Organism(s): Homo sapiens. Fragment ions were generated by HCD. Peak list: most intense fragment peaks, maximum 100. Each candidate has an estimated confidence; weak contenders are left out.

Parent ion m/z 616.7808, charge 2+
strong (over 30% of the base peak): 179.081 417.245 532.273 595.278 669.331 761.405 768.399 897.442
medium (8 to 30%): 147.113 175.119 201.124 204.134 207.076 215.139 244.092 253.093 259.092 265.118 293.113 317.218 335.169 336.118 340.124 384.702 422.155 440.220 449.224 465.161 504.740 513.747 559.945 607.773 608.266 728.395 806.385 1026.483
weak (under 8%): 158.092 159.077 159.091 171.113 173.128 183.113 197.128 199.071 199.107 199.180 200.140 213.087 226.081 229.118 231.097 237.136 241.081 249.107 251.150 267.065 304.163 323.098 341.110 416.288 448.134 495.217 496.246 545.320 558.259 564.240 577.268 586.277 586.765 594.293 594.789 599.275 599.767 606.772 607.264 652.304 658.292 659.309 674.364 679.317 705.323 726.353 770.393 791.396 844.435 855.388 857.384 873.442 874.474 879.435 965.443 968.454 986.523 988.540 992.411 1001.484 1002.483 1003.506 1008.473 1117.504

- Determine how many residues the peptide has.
  9 residues long.

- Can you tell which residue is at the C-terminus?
  The residue is arginine (R).

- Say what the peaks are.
  175.119 → y1 +R
304.163 → y2 +E
417.245 → y3 +L
532.273 → y4 +D
669.331 → y5 +H
335.169 → y5^2
768.399 → y6 +V
384.702 → y6^2
897.442 → y7 +E
449.224 → y7^2
1026.483 → y8 +E
513.747 → y8^2
207.076 → b1 +(carb)-Y
336.118 → b2 +E
465.161 → b3 +E
158.092 → y1-NH3
652.304 → y5-NH3
879.435 → y7-H2O
440.220 → y7-H2O^2
1008.473 → y8-H2O
504.740 → y8-H2O^2
179.081 → a1
607.773 → precursor-H2O^2
608.266 → precursor-NH3^2
201.124 → EV-CO internal
229.118 → EV internal
231.097 → EE-CO internal
237.136 → VH internal
241.081 → EE-H2O internal
253.093 → HD internal
259.092 → EE internal
495.217 → EEVH internal

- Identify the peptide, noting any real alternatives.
  (carb)-YEEVHDLER
Match confidence: 99%

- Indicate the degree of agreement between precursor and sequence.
  Error in ppm: +0.1 (calculated m/z 616.7807).